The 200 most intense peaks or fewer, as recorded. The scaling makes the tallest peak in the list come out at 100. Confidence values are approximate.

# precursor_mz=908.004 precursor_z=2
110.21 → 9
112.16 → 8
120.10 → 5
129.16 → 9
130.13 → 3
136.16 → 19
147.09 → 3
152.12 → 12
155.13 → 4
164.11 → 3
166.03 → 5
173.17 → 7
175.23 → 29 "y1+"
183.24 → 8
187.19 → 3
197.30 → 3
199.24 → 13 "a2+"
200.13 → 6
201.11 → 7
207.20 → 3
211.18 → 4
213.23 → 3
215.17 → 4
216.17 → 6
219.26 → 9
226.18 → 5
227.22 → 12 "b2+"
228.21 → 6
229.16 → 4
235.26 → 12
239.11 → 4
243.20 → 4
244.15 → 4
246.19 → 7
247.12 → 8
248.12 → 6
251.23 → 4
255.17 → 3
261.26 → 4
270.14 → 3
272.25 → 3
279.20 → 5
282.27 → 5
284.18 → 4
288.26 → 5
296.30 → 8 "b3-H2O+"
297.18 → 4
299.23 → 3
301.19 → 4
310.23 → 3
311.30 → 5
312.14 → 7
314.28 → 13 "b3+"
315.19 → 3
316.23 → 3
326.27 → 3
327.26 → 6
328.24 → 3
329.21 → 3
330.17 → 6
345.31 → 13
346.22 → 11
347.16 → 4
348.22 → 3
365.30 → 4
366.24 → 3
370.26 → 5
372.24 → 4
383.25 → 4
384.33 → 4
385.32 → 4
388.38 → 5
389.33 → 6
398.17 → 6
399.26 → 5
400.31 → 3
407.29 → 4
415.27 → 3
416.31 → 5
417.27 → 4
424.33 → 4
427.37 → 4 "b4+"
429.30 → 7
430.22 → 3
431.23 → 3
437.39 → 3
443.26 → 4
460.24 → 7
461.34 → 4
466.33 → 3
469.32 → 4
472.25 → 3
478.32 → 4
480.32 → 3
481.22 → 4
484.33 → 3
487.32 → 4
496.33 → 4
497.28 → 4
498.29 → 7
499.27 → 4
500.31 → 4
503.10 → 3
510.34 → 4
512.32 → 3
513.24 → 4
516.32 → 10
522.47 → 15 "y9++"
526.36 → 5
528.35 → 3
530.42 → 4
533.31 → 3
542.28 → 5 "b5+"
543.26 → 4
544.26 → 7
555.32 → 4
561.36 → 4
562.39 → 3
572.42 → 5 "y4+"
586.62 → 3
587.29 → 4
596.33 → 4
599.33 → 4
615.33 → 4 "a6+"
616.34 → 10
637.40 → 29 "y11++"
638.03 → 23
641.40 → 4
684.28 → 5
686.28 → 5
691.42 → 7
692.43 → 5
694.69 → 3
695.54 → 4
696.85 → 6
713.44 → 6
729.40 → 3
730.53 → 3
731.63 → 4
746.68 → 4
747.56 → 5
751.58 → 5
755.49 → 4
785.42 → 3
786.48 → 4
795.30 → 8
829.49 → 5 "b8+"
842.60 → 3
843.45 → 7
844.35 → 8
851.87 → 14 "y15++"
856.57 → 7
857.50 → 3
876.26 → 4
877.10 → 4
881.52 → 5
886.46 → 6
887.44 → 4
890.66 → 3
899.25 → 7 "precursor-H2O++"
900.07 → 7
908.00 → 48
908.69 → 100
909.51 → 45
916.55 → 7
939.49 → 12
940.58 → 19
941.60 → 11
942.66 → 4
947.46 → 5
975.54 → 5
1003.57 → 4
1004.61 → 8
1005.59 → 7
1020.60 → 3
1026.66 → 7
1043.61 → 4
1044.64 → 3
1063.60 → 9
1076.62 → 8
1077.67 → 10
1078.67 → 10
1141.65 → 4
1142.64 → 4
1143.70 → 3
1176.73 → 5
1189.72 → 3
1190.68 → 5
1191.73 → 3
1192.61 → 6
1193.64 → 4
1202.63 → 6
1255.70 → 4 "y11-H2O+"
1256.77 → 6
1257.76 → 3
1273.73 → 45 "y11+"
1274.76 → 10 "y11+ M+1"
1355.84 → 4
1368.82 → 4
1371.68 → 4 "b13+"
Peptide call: ILSIDTEGLTAEQIRR - near certain
Modified residues: none; Chemical formula: C77H135N23O27; Share of listed intensity explained: 16%; Source protein: Putative selenoprotein YdfZ (ydfZ, P64465); Protein positions: 28-43; Species: Escherichia coli

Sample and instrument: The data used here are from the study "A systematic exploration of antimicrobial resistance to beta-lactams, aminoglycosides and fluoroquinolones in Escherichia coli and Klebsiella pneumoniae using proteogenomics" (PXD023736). The sample comes from Escherichia coli. Conditions of this sample: material: cell pellet; medium: Mueller-Hinton II broth; time: overnight culture. Proteolysis was carried out with trypsin. Which instrument and fragmentation? Orbitrap Fusion Lumos and HCD. Expect fragment mass errors of up to 0.5 m/z.